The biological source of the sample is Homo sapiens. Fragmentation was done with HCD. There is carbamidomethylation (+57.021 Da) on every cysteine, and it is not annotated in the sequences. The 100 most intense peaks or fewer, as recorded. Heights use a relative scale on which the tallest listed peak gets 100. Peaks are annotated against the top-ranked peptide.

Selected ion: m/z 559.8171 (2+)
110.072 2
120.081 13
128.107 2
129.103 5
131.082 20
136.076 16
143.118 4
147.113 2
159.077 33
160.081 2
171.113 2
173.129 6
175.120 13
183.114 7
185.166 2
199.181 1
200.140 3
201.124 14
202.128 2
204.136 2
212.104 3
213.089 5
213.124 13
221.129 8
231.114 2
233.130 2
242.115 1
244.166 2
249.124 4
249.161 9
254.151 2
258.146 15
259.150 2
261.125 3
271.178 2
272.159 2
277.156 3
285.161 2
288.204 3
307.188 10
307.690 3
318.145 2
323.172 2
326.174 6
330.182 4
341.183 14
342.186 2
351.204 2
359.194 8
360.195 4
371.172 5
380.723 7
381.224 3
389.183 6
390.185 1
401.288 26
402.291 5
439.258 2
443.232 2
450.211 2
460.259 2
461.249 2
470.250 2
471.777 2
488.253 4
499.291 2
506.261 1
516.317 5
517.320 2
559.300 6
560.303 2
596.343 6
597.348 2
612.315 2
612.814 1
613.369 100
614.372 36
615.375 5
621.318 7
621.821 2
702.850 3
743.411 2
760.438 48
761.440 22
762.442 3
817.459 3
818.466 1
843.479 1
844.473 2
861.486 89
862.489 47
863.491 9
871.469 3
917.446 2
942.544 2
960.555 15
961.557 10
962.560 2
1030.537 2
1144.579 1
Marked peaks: y1 175.12, y2 288.20, y3 401.29, y4 516.32, y5 613.37, y5^2 307.19, y6 760.44, y6^2 380.72, y7 861.49, y8 960.56, b2 159.08, b3 258.15, b4 359.19, b5 506.26, y2-17 271.18, y4-17 499.29, y5-17 596.34, y6-17 743.41, y7-18 843.48, y8-18 942.54, y8-18^2 471.78, b4-18 341.18, b5-18 488.25, a2 131.08, int. AV-28 143.12, int. AV 171.11, int. VT-28 173.13, int. VT-18 183.11, int. VT 201.12, int. PD 213.09, int. TF-28 221.13, int. TF-18 231.11, int. TF 249.12, int. AVT-18 254.15, int. AVT 272.16, int. PDI 326.17, int. PDII 439.26, imm. F 120.08, b2 isotope 160.08, int. VT isotope 202.13, b3 isotope 259.15, y5^2 isotope 307.69, b4-18 isotope 342.19, b4 isotope 360.20, y6^2 isotope 381.22, y3 isotope 402.29, y4 isotope 517.32, y5-17 isotope 597.35, y5 isotope 614.37, y5 2nd isotope 615.38, y6 isotope 761.44, y6 2nd isotope 762.44, y7 isotope 862.49, y7 2nd isotope 863.49, y8 isotope 961.56, y8 2nd isotope 962.56
Possible sequences:
  SAVTFPDIIR | 0.99
Modifications: none; Molecular formula: C51H83N13O15; Monoisotopic mass: 1117.6132 Da; Share of listed intensity explained: 82%; Cleavages seen: 8 of 9